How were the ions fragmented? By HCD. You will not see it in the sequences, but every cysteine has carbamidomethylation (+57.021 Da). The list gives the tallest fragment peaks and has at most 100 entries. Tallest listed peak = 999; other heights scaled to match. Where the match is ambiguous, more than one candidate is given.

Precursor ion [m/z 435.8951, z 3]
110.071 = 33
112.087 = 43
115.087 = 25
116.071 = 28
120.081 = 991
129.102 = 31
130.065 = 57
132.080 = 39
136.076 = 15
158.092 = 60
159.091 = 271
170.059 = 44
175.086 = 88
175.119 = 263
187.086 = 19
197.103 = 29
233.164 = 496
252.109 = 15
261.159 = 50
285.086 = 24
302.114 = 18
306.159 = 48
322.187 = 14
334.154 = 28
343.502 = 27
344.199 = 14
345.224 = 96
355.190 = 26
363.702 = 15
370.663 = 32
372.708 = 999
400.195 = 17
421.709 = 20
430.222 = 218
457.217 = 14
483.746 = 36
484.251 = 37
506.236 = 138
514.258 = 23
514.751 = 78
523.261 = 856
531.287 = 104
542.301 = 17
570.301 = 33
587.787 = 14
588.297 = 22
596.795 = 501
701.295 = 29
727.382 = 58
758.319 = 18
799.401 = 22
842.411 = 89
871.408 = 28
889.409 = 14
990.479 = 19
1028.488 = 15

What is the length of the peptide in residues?
Length: 11 residues.

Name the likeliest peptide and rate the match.
LFWDGRGEGLR (0.99)

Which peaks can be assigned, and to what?
372.708,y7^2
120.081,imm F
523.261,y9^2
596.795,y10^2
233.164,a2
159.091,imm W
175.119,y1
430.222,y8^2
531.287,y5
345.224,y3
842.411,y8-NH3
514.751,y9-NH3^2
158.092,y1-NH3
727.382,y7-NH3
261.159,b2
306.159,int. FW-CO
112.087,imm R-NH3
334.154,int. FW
514.258,y5-NH3
421.709,y8-NH3^2
302.114,int. WD
400.195,int. GRGE
363.702,y7-H2O^2
1028.488,y9-NH3
587.787,y10-H2O^2
344.199,y6^2

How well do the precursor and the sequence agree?
From the calculated m/z, 435.8948, an error of +0.7 ppm follows.

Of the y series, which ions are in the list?
y1, y3, y5, y6, y7, y8, y9 and y10.

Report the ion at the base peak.
Ion y7^2 is the peak at m/z 372.708: the last 7 residues (GRGEGLR), charge 2+.

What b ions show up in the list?
b2.